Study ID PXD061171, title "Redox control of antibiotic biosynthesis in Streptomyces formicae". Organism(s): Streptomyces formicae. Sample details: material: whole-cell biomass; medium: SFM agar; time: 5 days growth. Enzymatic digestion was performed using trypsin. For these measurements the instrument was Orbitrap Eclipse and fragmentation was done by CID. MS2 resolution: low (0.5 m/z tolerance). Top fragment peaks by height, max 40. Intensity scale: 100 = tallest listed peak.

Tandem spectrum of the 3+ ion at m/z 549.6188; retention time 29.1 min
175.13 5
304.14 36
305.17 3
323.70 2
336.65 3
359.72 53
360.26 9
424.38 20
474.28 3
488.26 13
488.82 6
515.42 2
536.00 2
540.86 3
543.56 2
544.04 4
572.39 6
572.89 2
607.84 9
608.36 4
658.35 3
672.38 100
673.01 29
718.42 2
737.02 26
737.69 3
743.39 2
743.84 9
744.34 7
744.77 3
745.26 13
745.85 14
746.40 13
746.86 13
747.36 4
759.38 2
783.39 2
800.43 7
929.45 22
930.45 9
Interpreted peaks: {"175.13": "y1", "304.14": "y2", "336.65": "y6^2", "359.72": "b4^2", "424.38": "b5^2", "488.26": "b6^2", "515.42": "b2-NH3", "572.39": "b8^2", "607.84": "b9^2", "672.38": "y6 or b10^2", "718.42": "b4", "737.02": "b11^2", "783.39": "y7-NH3", "800.43": "y7", "929.45": "y8", "930.45": "y8 13C"}
Peptide: (tmtpro)-RAADEQPAAEER
Chance of being right: 99%
Monoisotopic mass: 1645.8345 Da | Mass error: +0.1 ppm | Explained intensity: 66% | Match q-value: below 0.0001 | Protein: Ribonuclease E (KY5_2715c, A0A291Q8D8) | Protein positions: 343-354 | Taxon: Streptomyces formicae | Neutral mass: 1645.835 Da | Order not fixed by the main ion series: R1-D4, P7-A8